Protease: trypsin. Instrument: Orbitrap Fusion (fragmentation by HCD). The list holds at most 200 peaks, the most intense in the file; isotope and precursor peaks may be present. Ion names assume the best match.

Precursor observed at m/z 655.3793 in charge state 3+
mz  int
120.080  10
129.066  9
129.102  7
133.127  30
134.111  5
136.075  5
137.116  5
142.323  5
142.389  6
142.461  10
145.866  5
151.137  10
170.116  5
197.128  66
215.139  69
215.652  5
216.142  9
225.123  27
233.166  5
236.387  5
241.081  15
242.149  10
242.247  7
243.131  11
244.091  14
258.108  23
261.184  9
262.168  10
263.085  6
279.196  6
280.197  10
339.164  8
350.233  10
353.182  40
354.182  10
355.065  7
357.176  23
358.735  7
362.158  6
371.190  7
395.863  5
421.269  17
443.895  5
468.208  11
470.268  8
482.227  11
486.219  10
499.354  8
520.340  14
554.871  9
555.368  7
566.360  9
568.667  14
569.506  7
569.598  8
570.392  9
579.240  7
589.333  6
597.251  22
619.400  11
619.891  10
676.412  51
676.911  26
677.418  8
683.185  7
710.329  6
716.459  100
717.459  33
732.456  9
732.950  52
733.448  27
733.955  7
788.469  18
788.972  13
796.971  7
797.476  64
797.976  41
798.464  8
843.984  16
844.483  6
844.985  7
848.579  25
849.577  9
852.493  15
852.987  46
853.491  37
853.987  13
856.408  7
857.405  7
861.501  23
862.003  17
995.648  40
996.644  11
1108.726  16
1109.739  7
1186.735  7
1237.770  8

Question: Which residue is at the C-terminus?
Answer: The residue is lysine (K).

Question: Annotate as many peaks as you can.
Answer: 120.080 -> Imm-F; 133.127 -> y1-H2O; 134.111 -> y1-NH3; 151.137 -> y1; 197.128 -> PV internal; 215.139 -> a2; 216.142 -> a2 13C; 225.123 -> b2-H2O; 242.149 -> LQ internal; 243.131 -> b2; 244.091 -> NE internal; 258.108 -> QE internal; 261.184 -> y2-H2O; 262.168 -> y2-NH3; 279.196 -> y2; 280.197 -> FK(+4.03) internal; 339.164 -> ELN-H2O internal; 350.233 -> y3; 353.182 -> b3-H2O; 354.182 -> b3-H2O 13C; 357.176 -> ELN internal; 358.735 -> y7++; 371.190 -> b3; 421.269 -> y4; 482.227 -> b4-H2O; 486.219 -> ELNE internal; 520.340 -> y5; 554.871 -> y10++; 555.368 -> y10++ 13C; 619.400 -> y6; 676.412 -> y12++; 676.911 -> y12++ 13C; 677.418 -> y12++ 13C2; 710.329 -> b6-NH3; 716.459 -> y7; 717.459 -> y7 13C; 732.950 -> y13++; 733.448 -> y13++ 13C; 733.955 -> y13++ 13C2; 788.469 -> y14-H2O++; 788.972 -> y14-H2O++ 13C; 797.476 -> y14++; 797.976 -> y14++ 13C; 848.579 -> y8; 849.577 -> y8 13C; 852.493 -> y15-H2O++; 852.987 -> y15-NH3++; 853.491 -> y15-NH3++ 13C; 853.987 -> y15-NH3++ 13C2; 856.408 -> b7; 857.405 -> b7 13C; 861.501 -> y15++; 862.003 -> y15++ 13C; 995.648 -> y9; 996.644 -> y9 13C; 1108.726 -> y10; 1109.739 -> y10 13C; 1237.770 -> y11

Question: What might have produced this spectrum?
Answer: ELQELNELFK(+4.03)PVVAAQK(+4.03), very strong, 99%

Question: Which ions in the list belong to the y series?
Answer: y1, y2, y3, y4, y5, y6, y7, y8, y9, y10, y11, y12, y13, y14 and y15.

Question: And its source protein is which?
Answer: Zinc finger CCCH domain-containing protein 15 (ZC3H15, Q8WU90), residues 77 to 93.

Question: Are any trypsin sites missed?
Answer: No.

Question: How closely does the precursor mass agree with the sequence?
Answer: The expected m/z is 655.3816, making the error -3.5 ppm.